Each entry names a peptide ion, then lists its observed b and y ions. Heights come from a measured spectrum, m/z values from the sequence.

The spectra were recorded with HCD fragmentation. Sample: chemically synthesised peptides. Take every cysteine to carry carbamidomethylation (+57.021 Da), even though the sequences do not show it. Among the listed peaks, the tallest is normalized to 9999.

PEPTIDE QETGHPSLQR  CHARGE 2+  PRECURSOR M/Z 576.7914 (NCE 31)
BEGIN PEAKS
175.119/629 = y1
258.108/653 = b2
303.178/302 = y2
359.156/110 = b3
369.206/540 = y6^2
397.717/259 = y7^2
416.178/91 = b4
416.262/212 = y3
448.241/1354 = y8^2
503.294/426 = y4
512.762/420 = y9^2
553.237/967 = b5
600.346/9999 = y5
737.405/602 = y6
794.427/1297 = y7
895.474/2519 = y8
978.464/80 = b9
1024.517/115 = y9
END PEAKS

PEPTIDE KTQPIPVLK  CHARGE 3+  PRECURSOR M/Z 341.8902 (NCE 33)
BEGIN PEAKS
147.113/7021 = y1
179.608/230 = b3^2
228.134/122 = b4^2
228.663/861 = y4^2
230.150/1513 = b2
260.197/9999 = y2
358.208/7840 = b3
359.265/1830 = y3
455.261/3110 = b4
456.318/9259 = y4
END PEAKS

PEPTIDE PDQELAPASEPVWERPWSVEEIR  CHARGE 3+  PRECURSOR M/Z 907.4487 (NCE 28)
BEGIN PEAKS
175.119/210 = y1
213.087/619 = b2
341.146/1555 = b3
470.188/1954 = b4
583.272/1294 = b5
586.315/412 = y9^2
650.836/117 = y10^2
654.309/2103 = b6
743.875/109 = y11^2
751.362/74 = b7
822.399/83 = b8
841.936/959 = y13^2
853.413/47 = b15^2
906.457/161 = y14^2
949.973/334 = y15^2
985.492/355 = y16^2
1034.018/9999 = y17^2
1038.474/72 = b10
1038.495/72 = b18^2
1069.537/3310 = y18^2
1126.079/1350 = y19^2
1171.622/147 = y9
1190.600/590 = y20^2
1254.630/210 = y21^2
1312.143/297 = y22^2
END PEAKS